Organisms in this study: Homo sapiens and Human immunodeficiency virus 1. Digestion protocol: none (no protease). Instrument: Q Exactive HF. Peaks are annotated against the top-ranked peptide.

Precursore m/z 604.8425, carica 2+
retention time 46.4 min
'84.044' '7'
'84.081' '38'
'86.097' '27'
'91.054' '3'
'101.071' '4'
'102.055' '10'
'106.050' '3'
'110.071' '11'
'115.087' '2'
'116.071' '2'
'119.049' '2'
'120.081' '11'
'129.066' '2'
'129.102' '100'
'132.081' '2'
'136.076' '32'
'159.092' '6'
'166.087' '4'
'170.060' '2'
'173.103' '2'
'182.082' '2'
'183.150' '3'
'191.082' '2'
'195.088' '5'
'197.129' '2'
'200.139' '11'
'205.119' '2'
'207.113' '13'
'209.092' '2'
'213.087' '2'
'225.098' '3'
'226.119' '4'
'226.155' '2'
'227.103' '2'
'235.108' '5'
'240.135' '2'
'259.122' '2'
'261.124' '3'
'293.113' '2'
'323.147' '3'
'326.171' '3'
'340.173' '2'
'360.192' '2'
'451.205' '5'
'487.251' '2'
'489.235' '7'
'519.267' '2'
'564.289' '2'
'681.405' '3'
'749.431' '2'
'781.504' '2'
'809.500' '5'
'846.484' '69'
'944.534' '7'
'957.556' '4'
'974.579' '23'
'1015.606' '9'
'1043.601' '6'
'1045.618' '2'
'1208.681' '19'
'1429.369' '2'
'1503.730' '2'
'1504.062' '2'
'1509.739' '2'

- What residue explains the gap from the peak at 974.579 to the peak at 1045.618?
  Observed difference: 71.039. Matching residue: alanine (A). Residue mass: 71.037.

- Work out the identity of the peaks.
  166.087 y1, 749.431 y6, 846.484 y7, 974.579 y8, 1045.618 y9, 235.108 b2, 944.534 b8, 1043.601 b9, 957.556 y8-NH3, 207.113 a2, 1015.606 a9, 1208.681 parent, 681.405 int PTRLNV, 84.081 Imm-K-NH3, 86.097 Imm-L/I, 120.081 Imm-F, 136.076 Imm-Y

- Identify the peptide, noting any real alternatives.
  YAKPTRLNVF, confident

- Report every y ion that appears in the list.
  y1, y6, y7, y8 and y9.

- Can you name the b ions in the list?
  b2, b8 and b9.

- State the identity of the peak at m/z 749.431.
  Identity of m/z 749.431: y6 - the last 6 residues (TRLNVF), charge 1+.